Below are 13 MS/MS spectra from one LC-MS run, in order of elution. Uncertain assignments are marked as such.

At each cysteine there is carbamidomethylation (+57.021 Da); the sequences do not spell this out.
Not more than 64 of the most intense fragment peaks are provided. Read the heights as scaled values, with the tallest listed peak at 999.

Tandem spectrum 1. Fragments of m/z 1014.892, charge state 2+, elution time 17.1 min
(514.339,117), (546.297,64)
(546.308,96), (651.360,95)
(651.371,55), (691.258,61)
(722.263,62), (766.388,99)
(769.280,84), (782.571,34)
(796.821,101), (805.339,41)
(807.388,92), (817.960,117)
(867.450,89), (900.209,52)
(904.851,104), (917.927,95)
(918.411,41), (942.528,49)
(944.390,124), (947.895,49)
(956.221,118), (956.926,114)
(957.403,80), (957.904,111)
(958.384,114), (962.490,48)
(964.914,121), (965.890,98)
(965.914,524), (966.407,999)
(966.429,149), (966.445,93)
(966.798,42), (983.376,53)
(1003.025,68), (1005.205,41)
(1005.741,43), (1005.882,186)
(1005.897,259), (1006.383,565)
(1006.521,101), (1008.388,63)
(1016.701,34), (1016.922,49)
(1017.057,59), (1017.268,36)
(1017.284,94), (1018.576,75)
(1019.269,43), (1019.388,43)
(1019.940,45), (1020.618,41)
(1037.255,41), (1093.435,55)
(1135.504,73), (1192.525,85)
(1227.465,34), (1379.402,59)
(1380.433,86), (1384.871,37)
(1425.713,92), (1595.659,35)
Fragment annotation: 651.371 -> y(6); 722.263 -> b(7)-H3PO4; 766.388 -> y(7); 805.339 -> y(14)-H3PO4 2+; 867.450 -> y(8); 904.851 -> y(15) 2+; 965.890 -> parent-H3PO4 2+; 1005.882 -> parent-H2O 2+; 1006.383 -> parent-NH3 2+; 1093.435 -> y(9)-NH3; 1192.525 -> y(10)-NH3
Interpretation: GYTS(ph)DSEVY(ph)TDHGRPGK (prob. 0.50); else GYTSDS(ph)EVY(ph)TDHGRPGK (prob. 0.20); else GYTS(ph)DSEVYT(ph)DHGRPGK (prob. 0.10)
Measured neutral mass: 2027.769 Da

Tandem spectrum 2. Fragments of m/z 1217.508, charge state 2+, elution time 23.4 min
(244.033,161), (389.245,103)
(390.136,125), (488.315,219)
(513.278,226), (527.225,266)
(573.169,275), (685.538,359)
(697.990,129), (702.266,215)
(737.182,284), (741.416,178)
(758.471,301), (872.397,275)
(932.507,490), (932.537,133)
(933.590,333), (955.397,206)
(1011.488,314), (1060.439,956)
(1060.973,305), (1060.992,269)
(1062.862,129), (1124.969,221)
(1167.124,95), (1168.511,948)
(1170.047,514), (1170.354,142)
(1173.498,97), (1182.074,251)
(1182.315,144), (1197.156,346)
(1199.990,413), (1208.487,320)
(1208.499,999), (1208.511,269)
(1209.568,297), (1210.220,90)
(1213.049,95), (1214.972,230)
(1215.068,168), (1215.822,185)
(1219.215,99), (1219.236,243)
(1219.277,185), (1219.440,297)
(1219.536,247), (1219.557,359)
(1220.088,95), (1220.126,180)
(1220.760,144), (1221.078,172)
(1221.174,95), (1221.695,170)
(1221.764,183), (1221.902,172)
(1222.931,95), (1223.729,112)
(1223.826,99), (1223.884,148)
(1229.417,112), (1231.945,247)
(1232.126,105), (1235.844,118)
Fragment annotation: 389.245 -> y(3); 488.315 -> y(4); 527.225 -> b(4); 741.416 -> y(7)-NH3; 932.507 -> y(9); 1060.439 -> y(18) 2+; 1168.511 -> parent-H3PO4 2+; 1208.499 -> parent-H2O 2+
Interpretation: WQPDTEEEY(ph)EDSSGNVVNKK (prob. 0.85)
Mods: phosphorylation on Y9 | Measured neutral mass: 2433.001 Da | Order not shown by the fragments: W1-Q2, P3-D4, T5-D11, S12-V16, N18-K20

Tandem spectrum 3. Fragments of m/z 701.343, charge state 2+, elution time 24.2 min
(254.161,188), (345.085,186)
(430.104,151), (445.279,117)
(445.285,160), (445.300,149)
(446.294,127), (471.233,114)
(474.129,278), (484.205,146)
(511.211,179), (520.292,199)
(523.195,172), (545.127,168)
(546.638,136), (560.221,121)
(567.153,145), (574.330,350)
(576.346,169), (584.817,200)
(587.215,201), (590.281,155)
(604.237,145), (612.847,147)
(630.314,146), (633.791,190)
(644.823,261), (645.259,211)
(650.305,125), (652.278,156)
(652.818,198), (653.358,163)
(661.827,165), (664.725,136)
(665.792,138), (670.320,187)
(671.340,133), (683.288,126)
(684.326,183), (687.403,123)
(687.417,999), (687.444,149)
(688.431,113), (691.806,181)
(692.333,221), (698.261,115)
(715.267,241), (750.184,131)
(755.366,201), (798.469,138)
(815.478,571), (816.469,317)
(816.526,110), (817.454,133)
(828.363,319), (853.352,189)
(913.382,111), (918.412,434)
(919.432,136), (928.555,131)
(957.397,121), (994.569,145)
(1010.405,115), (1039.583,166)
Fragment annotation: 345.085 -> b(2); 445.285 -> y(4); 474.129 -> b(3); 520.292 -> y(9)-H2O 2+; 574.330 -> y(5); 587.215 -> b(4); 687.417 -> y(6); 692.333 -> parent-H2O 2+; 715.267 -> b(5); 815.478 -> y(7); 828.363 -> b(6); 928.555 -> y(8); 957.397 -> b(7); 1010.405 -> b(8)-H2O; 1039.583 -> y(9)-H2O
Interpretation: Y(ph)TELQLEAAKR (prob. 0.99)
Mods: phosphorylation on Y1 | Measured neutral mass: 1400.671 Da | Order not shown by the fragments: Y1-T2, A8-R11

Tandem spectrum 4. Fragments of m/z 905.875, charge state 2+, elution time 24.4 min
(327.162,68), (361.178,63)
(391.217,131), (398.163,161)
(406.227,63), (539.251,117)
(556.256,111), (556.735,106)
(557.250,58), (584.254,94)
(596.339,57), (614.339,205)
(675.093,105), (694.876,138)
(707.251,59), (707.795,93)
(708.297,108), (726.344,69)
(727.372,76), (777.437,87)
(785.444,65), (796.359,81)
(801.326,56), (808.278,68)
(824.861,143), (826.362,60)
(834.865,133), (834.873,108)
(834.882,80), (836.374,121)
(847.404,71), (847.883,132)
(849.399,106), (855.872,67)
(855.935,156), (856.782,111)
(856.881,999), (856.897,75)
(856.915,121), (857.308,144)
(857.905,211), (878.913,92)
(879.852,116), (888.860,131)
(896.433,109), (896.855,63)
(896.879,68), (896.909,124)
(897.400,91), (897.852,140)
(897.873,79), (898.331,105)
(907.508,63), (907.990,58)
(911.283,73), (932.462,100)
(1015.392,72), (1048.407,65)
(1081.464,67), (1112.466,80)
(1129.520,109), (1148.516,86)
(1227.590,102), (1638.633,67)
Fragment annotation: 361.178 -> y(3); 398.163 -> b(4); 556.735 -> y(9) 2+; 584.254 -> b(5); 614.339 -> y(5); 856.881 -> parent-H3PO4 2+; 896.879 -> parent-H2O 2+; 1112.466 -> y(9); 1129.520 -> y(10)-H3PO4
Interpretation: (pyro)-QNTAWDTETS(ph)PRGER (prob. 0.80)
Measured neutral mass: 1809.735 Da

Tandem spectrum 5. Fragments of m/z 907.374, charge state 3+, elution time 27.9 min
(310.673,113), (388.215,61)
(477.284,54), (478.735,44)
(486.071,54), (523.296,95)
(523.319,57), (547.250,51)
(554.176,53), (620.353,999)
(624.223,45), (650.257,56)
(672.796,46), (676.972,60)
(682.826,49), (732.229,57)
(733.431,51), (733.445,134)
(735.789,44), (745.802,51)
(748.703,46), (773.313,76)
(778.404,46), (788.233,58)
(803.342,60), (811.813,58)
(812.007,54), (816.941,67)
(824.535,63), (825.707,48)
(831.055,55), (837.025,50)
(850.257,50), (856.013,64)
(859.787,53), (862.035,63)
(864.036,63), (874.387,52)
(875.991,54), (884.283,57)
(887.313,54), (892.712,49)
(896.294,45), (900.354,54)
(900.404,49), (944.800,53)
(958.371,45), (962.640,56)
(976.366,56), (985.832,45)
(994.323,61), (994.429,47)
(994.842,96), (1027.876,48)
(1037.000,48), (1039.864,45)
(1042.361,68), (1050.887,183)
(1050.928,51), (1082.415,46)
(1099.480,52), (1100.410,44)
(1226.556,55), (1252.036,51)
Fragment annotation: 310.673 -> y(6) 2+; 523.296 -> y(5); 620.353 -> y(6); 733.431 -> y(7); 944.800 -> b(17) 2+; 985.832 -> b(18)-NH3 2+; 994.323 -> b(18) 2+; 1042.361 -> b(19)-NH3 2+; 1050.887 -> b(19) 2+
Interpretation: HAASY(ph)SSDSENQGSY(ph)SGVIPPPPGR (prob. 0.45)
Measured neutral mass: 2719.100 Da

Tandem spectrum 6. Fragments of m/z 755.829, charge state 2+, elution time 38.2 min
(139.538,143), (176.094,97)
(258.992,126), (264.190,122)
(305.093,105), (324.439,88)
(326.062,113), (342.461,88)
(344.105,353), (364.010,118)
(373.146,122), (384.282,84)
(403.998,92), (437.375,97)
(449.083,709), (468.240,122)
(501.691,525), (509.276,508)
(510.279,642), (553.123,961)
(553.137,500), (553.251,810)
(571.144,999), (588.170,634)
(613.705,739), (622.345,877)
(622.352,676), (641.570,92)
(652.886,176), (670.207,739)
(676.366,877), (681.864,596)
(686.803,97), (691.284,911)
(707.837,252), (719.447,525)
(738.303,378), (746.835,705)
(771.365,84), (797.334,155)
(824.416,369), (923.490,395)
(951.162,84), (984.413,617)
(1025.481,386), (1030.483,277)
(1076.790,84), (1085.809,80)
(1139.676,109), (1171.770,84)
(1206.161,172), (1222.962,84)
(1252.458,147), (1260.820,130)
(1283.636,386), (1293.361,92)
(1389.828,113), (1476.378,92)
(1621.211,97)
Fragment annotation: 344.105 -> a(2); 509.276 -> y(4); 571.144 -> b(4)-NH3; 588.170 -> b(4); 622.352 -> y(5); 670.207 -> b(5)-NH3; 746.835 -> parent-H2O 2+; 824.416 -> y(7); 923.490 -> y(8)
Interpretation: QY(ph)ESVSDLFNTK (prob. 0.90)
Mods: phosphorylation on Y2 | Measured neutral mass: 1509.643 Da | Order not shown by the fragments: Q1-S4, S6-D7, F9-K12

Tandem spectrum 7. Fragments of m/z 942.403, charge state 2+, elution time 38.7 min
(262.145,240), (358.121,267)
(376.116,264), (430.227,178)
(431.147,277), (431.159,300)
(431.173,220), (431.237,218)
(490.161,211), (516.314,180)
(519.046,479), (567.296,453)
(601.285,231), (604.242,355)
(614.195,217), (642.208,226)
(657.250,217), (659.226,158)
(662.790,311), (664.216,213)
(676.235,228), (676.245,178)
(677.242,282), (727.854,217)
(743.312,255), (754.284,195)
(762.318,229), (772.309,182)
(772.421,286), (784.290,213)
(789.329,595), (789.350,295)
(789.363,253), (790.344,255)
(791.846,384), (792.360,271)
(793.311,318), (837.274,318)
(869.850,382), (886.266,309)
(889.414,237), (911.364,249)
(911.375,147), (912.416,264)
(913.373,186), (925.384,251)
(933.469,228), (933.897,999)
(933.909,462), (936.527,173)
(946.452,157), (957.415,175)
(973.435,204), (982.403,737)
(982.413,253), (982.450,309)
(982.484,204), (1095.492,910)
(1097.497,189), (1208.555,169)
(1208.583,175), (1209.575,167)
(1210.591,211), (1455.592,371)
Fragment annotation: 262.145 -> y(2); 376.116 -> internal-DEM; 430.227 -> y(4); 431.159 -> b(3); 490.161 -> internal-DEMN; 567.296 -> y(5); 659.226 -> b(5)-NH3; 676.235 -> b(5); 772.309 -> b(6)-NH3; 789.329 -> b(6); 791.846 -> y(13) 2+; 911.364 -> y(7); 933.897 -> parent-NH3 2+; 973.435 -> b(8); 982.403 -> y(8); 1095.492 -> y(9); 1208.583 -> y(10)
Interpretation: WDEMNILATY(ph)HPADK (prob. 0.98)
Mods: phosphorylation on Y10 | Measured neutral mass: 1882.791 Da | Order not shown by the fragments: W1-D2, M4-N5, T9-Y10, P12-A13, D14-K15

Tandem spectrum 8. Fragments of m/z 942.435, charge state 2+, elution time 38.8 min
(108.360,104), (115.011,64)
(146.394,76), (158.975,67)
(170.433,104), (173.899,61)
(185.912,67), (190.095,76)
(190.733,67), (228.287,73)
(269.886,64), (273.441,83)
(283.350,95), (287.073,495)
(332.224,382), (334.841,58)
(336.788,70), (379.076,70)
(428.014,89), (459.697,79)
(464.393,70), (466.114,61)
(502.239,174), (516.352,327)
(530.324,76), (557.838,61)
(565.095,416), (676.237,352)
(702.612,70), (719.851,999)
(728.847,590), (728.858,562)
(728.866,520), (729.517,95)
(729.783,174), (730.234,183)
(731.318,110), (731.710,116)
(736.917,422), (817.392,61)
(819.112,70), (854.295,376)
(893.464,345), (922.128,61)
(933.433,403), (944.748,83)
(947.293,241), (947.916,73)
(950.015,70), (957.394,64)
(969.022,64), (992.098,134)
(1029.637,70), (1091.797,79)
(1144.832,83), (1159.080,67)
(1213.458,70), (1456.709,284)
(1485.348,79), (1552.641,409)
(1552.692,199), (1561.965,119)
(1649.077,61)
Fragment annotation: 332.224 -> y(3); 516.352 -> y(5); 719.851 -> y(13)-H2O 2+; 728.858 -> y(13) 2+; 933.433 -> parent-H2O 2+; 1456.709 -> y(13); 1552.641 -> b(13)
Interpretation: Y(ph)AIPTIDAEAY(ph)AIGKK (prob. 0.40); else Y(ph)AIPT(ph)IDAEAYAIGKK (prob. 0.10)
Measured neutral mass: 1882.855 Da

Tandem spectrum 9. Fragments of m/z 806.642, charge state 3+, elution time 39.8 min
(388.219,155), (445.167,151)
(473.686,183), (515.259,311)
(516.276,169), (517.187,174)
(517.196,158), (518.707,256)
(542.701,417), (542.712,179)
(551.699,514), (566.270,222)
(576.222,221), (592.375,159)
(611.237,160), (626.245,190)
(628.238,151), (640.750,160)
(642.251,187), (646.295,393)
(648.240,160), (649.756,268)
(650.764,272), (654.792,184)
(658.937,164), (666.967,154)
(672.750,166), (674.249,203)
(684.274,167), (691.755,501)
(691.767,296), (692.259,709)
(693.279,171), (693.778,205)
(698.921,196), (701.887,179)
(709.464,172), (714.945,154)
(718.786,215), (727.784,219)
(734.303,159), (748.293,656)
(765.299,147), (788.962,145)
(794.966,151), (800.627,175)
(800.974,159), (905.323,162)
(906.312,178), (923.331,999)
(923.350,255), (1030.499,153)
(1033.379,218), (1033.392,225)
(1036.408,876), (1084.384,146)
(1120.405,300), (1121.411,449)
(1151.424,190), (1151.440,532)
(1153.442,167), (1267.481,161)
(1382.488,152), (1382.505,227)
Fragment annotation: 445.167 -> b(7) 2+; 515.259 -> b(5); 517.196 -> b(9) 2+; 518.707 -> y(7) 2+; 551.699 -> b(10)-H2O 2+; 576.222 -> y(8) 2+; 640.750 -> y(9)-H2O 2+; 646.295 -> b(6); 649.756 -> y(9) 2+; 684.274 -> y(10)-H2O 2+; 691.755 -> b(12) 2+; 692.259 -> b(12) 2+ isotope; 693.279 -> y(10) 2+; 693.778 -> y(10) 2+ isotope; 727.784 -> y(11)-H2O 2+; 748.293 -> b(13) 2+; 765.299 -> y(12) 2+; 800.627 -> parent-H2O 3+; 800.974 -> parent-NH3 3+; 905.323 -> y(6)-H2O; 906.312 -> y(6)-NH3; 923.331 -> y(6); 1033.379 -> b(9); 1036.408 -> y(7); 1120.405 -> b(10); 1151.440 -> y(8); 1267.481 -> b(11); 1382.505 -> b(12)
Interpretation: RSAAEMY(ph)GSSFDLDY(ph)DFQR (prob. 0.99)
Mods: phosphorylation on Y7 and phosphorylation on Y15 | Measured neutral mass: 2416.904 Da | Order not shown by the fragments: R1-E5, G8-S9, D14-R19

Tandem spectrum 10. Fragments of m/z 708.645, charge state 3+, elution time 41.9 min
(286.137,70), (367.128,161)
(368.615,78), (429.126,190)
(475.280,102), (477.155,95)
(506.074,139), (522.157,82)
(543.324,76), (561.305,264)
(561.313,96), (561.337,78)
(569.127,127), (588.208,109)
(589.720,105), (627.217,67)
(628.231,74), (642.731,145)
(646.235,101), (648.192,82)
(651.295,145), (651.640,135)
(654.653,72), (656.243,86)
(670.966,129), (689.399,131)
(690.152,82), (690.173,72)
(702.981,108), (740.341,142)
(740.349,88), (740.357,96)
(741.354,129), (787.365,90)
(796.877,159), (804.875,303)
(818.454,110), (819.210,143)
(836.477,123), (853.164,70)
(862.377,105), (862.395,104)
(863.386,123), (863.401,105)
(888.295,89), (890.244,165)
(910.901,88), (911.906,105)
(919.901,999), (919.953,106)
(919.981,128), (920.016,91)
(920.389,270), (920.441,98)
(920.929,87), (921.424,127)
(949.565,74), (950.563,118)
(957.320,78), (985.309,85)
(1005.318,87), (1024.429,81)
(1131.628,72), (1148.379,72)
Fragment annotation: 286.137 -> b(3); 475.280 -> y(8) 2+; 561.305 -> y(5); 627.217 -> b(6)-H2O; 651.295 -> y(16) 3+; 689.399 -> y(6); 702.981 -> parent-NH3 3+; 740.349 -> y(12) 2+; 804.875 -> y(13) 2+; 818.454 -> y(7)-H2O; 836.477 -> y(7); 862.395 -> y(14) 2+; 910.901 -> y(15)-H2O 2+; 919.901 -> y(15) 2+; 949.565 -> y(8); 1131.628 -> y(10)-H2O
Interpretation: DGIDDESY(ph)EAIFKPVMSK (prob. 0.90)
Mods: phosphorylation on Y8 | Measured neutral mass: 2122.913 Da | Order not shown by the fragments: D1-G2, S7-A10, P14-K18

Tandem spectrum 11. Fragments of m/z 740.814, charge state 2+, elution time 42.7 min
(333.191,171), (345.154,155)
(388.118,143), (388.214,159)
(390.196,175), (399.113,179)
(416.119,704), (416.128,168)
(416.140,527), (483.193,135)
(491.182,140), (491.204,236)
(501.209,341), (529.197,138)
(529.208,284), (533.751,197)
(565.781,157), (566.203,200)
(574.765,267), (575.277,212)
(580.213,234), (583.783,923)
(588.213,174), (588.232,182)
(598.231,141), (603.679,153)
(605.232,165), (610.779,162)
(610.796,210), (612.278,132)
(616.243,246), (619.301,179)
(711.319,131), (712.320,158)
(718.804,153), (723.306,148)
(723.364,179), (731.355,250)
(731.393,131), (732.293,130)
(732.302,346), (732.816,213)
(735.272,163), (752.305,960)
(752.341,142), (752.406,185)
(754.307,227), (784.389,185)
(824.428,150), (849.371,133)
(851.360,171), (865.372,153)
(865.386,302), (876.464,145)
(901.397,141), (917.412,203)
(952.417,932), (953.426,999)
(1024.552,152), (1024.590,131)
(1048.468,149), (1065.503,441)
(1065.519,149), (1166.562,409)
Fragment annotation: 416.119 -> b(3); 491.182 -> y(3); 501.209 -> a(4); 529.208 -> b(4); 574.765 -> y(9)-H2O 2+; 583.783 -> y(9) 2+; 588.213 -> y(4)-NH3; 598.231 -> b(5)-H2O; 605.232 -> y(4); 610.779 -> y(10)-NH3 2+; 616.243 -> b(5); 619.301 -> y(10) 2+; 711.319 -> b(6)-H2O; 732.302 -> parent-NH3 2+; 735.272 -> y(5)-NH3; 752.305 -> y(5); 865.386 -> y(6); 952.417 -> y(7); 953.426 -> y(7) isotope; 1048.468 -> y(8)-NH3; 1065.503 -> y(8); 1166.562 -> y(9)
Interpretation: Y(ph)ATLSLFNTY(ph)K (prob. 0.99)
Mods: phosphorylation on Y1 and phosphorylation on Y10 | Measured neutral mass: 1479.613 Da | Order not shown by the fragments: T9-K11

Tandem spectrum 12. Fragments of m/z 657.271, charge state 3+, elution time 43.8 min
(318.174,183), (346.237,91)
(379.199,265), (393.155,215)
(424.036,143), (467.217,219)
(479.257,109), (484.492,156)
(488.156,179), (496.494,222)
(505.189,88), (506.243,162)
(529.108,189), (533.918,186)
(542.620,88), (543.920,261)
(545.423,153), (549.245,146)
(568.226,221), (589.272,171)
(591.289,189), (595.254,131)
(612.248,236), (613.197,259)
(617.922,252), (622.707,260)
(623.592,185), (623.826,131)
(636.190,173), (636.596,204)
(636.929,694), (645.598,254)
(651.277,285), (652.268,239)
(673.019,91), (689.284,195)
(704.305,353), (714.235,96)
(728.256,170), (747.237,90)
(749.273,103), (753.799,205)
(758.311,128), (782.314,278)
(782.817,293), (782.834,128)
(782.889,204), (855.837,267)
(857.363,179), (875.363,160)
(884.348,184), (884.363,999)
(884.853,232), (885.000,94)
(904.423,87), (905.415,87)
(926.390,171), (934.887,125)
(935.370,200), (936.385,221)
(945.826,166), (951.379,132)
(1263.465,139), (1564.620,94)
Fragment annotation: 589.272 -> y(4); 595.254 -> b(6); 623.592 -> y(15) 3+; 651.277 -> parent-H2O 3+; 704.305 -> y(5); 753.799 -> y(11) 2+; 782.314 -> y(12) 2+; 782.817 -> y(12) 2+ isotope; 855.837 -> y(13) 2+; 875.363 -> y(14)-H2O 2+; 884.363 -> y(14) 2+; 904.423 -> y(7); 934.887 -> y(15) 2+; 951.379 -> b(8)
Interpretation: TTGFGMIY(ph)DSLDY(ph)AKK (prob. 0.99)
Mods: phosphorylation on Y8 and phosphorylation on Y13 | Measured neutral mass: 1968.791 Da | Order not shown by the fragments: I7-Y8, S10-L11, Y13-K16

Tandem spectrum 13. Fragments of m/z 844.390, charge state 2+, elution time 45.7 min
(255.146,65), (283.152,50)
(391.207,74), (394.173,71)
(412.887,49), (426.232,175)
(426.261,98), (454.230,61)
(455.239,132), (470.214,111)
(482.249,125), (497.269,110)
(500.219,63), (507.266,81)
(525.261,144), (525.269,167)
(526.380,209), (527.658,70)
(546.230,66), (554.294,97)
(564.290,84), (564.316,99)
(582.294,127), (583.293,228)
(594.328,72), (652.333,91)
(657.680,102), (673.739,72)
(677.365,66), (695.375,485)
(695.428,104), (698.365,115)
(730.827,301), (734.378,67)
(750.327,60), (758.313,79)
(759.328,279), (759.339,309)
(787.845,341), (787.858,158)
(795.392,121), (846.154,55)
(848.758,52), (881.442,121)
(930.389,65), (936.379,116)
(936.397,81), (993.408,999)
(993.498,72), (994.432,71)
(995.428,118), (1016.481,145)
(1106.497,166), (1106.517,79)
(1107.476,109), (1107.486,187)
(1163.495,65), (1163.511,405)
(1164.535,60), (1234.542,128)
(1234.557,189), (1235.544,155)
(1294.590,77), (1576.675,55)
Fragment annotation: 454.230 -> b(5); 507.266 -> b(6)-H2O; 525.269 -> b(6); 554.294 -> a(7); 564.316 -> y(4); 582.294 -> b(7); 677.365 -> b(8)-H2O; 695.375 -> b(8); 730.827 -> y(12) 2+; 734.378 -> b(9)-H2O; 750.327 -> y(13)-H2O 2+; 759.339 -> y(13) 2+; 787.845 -> y(14) 2+; 795.392 -> parent-H3PO4 2+; 881.442 -> b(10); 936.379 -> y(6); 993.408 -> y(7); 1106.497 -> y(8); 1163.511 -> y(9); 1234.557 -> y(10)
Interpretation: LGGPEAGLGEY(ph)LFER (prob. 0.99)
Mods: phosphorylation on Y11 | Measured neutral mass: 1686.765 Da | Order not shown by the fragments: P4-E5, L12-R15

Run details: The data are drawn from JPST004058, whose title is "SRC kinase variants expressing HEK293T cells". Taxon: Homo sapiens. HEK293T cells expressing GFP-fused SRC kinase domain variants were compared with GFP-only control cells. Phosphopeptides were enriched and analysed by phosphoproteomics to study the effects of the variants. Recorded for this sample: strain: HEK293T; material: cell lysate; extract: TiO2 phosphopeptide enrichment. The proteins were cleaved with trypsin.